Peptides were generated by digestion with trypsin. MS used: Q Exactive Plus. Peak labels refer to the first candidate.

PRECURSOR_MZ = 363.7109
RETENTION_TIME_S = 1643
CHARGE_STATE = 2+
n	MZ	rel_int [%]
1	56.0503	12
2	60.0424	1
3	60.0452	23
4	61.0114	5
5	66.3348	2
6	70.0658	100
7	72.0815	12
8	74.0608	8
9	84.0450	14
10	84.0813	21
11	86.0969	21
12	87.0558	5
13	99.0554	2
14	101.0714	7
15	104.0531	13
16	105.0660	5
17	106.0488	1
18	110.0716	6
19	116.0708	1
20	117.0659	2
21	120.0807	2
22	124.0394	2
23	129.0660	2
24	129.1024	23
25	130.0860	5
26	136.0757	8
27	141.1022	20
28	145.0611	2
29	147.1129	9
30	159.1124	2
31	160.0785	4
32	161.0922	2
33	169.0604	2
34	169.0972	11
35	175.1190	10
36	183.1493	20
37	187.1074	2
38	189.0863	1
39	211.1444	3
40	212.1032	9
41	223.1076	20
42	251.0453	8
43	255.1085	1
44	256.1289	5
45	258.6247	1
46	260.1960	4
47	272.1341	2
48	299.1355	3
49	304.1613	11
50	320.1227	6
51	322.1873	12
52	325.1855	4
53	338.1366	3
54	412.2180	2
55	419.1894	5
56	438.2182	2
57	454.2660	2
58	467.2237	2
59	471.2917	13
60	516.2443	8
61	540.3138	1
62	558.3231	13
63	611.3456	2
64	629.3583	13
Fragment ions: 60.0452 [immonium S]; 70.0658 [immonium P]; 84.0813 [immonium K-NH3]; 86.0969 [immonium L/I]; 87.0558 [immonium N]; 129.1024 [y1-H2O]; 130.0860 [y1-NH3]; 141.1022 [a2]; 147.1129 [y1]; 169.0972 [b2]; 212.1032 [internal PN]; 256.1289 [b3]; 260.1960 [y2]; 299.1355 [internal SPN]; 325.1855 [internal PNL]; 412.2180 [internal SPNL]; 454.2660 [y4-NH3]; 467.2237 [b5]; 471.2917 [y4]; 540.3138 [y5-H2O]; 558.3231 [y5]; 611.3456 [y6-H2O]; 629.3583 [y6]
Top candidate: PASPNLK
How sure: strong
Theoretical neutral mass: 725.4072 Da; Precursor error: +0.1 ppm; Intensity explained: 57%; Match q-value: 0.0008; Specificity: one end was not made by the enzyme; Residues whose order the peaks leave open: P4-N5